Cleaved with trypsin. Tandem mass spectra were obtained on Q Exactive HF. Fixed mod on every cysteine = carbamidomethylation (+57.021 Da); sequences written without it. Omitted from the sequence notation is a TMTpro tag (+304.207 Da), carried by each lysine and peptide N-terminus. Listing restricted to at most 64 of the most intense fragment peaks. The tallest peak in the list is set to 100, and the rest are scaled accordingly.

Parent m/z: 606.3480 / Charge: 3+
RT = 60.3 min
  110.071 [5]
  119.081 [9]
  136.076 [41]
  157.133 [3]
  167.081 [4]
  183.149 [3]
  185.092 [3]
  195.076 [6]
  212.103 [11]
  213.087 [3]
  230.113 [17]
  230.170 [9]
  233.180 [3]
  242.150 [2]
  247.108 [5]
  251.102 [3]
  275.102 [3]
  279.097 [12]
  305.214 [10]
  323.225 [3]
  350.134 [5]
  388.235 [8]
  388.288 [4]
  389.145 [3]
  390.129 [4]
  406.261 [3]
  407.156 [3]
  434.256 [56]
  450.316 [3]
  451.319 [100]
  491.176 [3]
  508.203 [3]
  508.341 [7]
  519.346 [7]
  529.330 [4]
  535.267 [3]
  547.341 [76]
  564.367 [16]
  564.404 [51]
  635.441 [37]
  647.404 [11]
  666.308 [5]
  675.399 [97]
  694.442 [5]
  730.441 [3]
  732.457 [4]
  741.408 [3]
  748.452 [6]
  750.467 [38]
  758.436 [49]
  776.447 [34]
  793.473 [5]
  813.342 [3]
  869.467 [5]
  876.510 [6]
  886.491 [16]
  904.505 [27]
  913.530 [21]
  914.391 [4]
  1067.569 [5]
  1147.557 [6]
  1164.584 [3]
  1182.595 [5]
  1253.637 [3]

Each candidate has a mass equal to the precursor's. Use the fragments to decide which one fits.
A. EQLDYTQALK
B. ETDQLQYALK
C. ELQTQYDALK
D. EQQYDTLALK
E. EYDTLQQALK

Option: C; peptide: ELQTQYDALK. Matches among the b and y ions: 7 for A, 6 for B, 13 for C, 6 for D and 6 for E.

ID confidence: 0.99
Fragment matches: 136.076 immonium Y, 212.103 QT-18 internal, 230.113 QT internal, 242.150 LQ internal, 251.102 YD-28 internal, 279.097 YD internal, 305.214 cleaved tag, 350.134 YDA internal, 406.261 a1, 407.156 QYD internal, 434.256 b1, 451.319 y1, 508.203 TQYD internal, 519.346 a2, 529.330 b2-18, 547.341 b2, 564.404 y2, 635.441 y3, 647.404 a3, 675.399 b3, 732.457 y4-18, 748.452 a4, 750.467 y4, 758.436 b4-18, 776.447 b4, 876.510 a5, 886.491 b5-18, 904.505 b5, 913.530 y5, 1067.569 b6, 1164.584 b7-18, 1182.595 b7, 1253.637 b8